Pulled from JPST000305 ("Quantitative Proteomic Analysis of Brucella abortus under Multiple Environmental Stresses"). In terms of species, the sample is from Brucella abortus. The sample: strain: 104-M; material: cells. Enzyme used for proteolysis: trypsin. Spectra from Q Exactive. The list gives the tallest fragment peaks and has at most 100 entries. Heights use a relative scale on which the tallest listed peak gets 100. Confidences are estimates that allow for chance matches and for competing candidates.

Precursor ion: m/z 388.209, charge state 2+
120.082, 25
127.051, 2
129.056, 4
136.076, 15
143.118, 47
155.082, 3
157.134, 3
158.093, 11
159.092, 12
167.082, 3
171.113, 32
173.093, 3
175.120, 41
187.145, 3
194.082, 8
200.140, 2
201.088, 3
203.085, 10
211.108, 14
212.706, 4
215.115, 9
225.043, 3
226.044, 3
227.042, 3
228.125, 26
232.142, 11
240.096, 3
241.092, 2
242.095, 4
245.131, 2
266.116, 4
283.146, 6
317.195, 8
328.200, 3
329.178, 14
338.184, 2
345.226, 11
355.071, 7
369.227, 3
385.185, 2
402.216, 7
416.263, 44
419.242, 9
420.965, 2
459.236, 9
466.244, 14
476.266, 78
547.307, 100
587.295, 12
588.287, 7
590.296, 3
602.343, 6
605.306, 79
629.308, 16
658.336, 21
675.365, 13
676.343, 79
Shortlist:
#1 VAEGPFR - high
Calculated monoisotopic mass: 774.4024 Da
Bond coverage: 5 of 6
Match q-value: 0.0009
Source protein: Large ribosomal subunit assembly factor BipA (bipA, Q578Z6)
Protein's organism: Brucella abortus
Peak annotations:
* 175.120 = y1
* 419.242 = y3
* 476.266 = y4
* 605.306 = y5
* 676.343 = y6
* 171.113 = b2
* 158.093 = y1-NH3
* 402.216 = y3-NH3
* 459.236 = y4-NH3
* 587.295 = y5-H2O
* 658.336 = y6-H2O
* 143.118 = a2
* 155.082 = internal GP
* 173.093 = internal AE-CO
* 201.088 = internal AE
* 245.131 = internal PF
* 120.082 = imm F
Probable co-eluting peptide: VQMAIGR, charge 2, m/z 387.72; its peaks: y2 232.142, y3 345.226, y4 416.263, y5 547.307, y6 675.365